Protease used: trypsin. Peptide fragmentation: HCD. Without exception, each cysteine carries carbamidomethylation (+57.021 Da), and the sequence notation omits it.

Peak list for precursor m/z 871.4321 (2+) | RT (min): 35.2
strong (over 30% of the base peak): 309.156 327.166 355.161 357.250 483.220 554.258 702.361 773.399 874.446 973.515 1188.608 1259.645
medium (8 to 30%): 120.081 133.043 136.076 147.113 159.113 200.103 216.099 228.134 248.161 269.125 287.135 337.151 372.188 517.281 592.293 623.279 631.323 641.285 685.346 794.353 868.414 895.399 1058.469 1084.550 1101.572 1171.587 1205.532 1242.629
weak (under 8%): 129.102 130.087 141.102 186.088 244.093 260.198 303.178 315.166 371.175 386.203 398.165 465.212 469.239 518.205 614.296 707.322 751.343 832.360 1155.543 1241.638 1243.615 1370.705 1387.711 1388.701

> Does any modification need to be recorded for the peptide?
Yes. To report: cyclisation to pyroglutamate on the N-terminus.

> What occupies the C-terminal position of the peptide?
Lysine (K)

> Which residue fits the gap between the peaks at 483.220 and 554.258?
A residue mass of 71.037, that of alanine (A), matches the observed gap of 71.038.

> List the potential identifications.
[Gln->pyro-Glu]-QGSVQASQVTAANCPLK [confident]

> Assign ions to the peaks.
a4+ 327.166; y8+ 874.446; b6+ 554.258; b4+ 355.161; b5+ 483.220; y11+ 1188.608; y12+ 1259.645; y9+ 973.515; y3+ 357.250; y6+ 702.361; y7+ 773.399; y4+ 517.281; internal-GSVQ 372.188; y5+ 631.323; b4-H2O+ 337.151; y10+ 1101.572; b9+ 868.414; internal-SQ 216.099; y10-NH3+ 1084.550; b7+ 641.285; internal-QAS 287.135; internal-VQ 228.134; y1+ 147.113; internal-QA 200.103; internal-QAS-H2O 269.125; immonium C(cam) 133.043; b7-H2O+ 623.279; y11-NH3+ 1171.587; y5-NH3+ 614.296; y1-H2O+ 129.102; internal-SVQ 315.166; b8-H2O+ 751.343; y12-H2O+ 1241.638; y2+ 260.198; internal-CPL 371.175; internal-AN 186.088; y1-NH3+ 130.087; y13+ 1387.711; internal-SVQA 386.203; b5-H2O+ 465.212

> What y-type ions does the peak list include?
y1, y2, y3, y4, y5, y6, y7, y8, y9, y10, y11, y12 and y13.